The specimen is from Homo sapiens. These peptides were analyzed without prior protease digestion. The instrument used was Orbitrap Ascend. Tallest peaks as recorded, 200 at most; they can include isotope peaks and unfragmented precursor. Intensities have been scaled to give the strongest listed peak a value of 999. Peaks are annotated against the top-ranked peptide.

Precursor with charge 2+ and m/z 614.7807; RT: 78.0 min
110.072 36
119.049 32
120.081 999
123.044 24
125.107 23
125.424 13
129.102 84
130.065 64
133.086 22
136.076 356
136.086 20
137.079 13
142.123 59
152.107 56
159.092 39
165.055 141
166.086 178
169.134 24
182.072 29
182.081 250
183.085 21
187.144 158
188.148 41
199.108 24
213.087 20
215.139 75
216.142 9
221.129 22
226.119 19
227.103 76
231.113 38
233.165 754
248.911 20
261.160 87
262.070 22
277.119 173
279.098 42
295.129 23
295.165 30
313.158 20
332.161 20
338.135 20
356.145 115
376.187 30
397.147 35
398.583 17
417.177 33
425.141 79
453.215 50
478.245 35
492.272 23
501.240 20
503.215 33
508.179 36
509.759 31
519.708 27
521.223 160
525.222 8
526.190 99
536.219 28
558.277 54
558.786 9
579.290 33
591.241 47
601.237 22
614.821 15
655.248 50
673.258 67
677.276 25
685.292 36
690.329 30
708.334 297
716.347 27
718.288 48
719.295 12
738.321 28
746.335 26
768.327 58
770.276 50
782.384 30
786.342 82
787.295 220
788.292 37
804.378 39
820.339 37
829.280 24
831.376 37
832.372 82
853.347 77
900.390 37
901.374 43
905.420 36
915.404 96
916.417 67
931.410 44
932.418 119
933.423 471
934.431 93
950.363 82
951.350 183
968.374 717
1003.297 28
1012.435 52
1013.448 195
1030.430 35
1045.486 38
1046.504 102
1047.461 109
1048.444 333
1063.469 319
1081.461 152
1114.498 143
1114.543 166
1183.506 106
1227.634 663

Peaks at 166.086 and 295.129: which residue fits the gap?
The spacing of 129.043 matches glutamate (E), whose residue mass is 129.043.

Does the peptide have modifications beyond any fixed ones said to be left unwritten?
No modifications to list.

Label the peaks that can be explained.
166.086 = y1 | 295.129 = y2 | 521.223 = y4 | 478.245 = b3 | 579.290 = b4 | 708.334 = b5 | 1063.469 = b8 | 277.119 = y2-H2O | 503.215 = y4-H2O | 690.329 = b5-H2O | 338.135 = internal-EPE-H2O | 356.145 = internal-EPE | 417.177 = internal-WTE | 120.081 = imm. F | 136.076 = imm. Y | 159.092 = imm. W | 137.079 = imm. Y 13C

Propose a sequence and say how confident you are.
KYWTEPEEF
P(correct): 0.99

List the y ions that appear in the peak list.
y1, y2 and y4.